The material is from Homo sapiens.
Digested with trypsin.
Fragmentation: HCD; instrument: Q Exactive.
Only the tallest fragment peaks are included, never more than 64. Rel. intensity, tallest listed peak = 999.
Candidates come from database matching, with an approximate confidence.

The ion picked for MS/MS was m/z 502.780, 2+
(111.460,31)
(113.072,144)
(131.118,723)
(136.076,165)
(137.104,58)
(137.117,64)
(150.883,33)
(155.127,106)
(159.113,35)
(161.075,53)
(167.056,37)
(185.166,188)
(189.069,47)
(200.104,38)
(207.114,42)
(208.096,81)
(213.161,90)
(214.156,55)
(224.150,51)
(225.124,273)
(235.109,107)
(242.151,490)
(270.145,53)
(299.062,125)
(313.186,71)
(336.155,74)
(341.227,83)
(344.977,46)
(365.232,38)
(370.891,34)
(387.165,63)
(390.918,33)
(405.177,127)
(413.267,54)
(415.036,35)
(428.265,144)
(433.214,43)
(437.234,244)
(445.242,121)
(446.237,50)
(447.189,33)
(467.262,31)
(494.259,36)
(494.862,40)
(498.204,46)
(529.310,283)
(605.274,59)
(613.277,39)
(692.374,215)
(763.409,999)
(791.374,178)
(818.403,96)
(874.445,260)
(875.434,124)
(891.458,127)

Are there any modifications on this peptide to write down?
Yes. Modification(s): a heavy SILAC label on K9.

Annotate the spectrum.
y1	155.13
y3	341.23
y4	428.27
y5	529.31
y6	692.37
y8	891.46
y8²⁺	446.24
b2	242.15
b3	313.19
b7	763.41
y1-H2O	137.12
y2-H2O	224.15
y8-NH3	874.45
y8-H2O²⁺	437.23
b2-NH3	225.12
a2	214.16
precursor-NH3²⁺	494.26
int QA	200.10
int AY-CO	207.11
int AY	235.11
int AYT	336.16
Y immonium	136.08

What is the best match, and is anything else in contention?
LQAYTSVSK[+8.0142]
Assignment confidence: 99%

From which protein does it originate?
Nck-associated protein 1 (NCKAP1, Q9Y2A7), residues 493 to 501.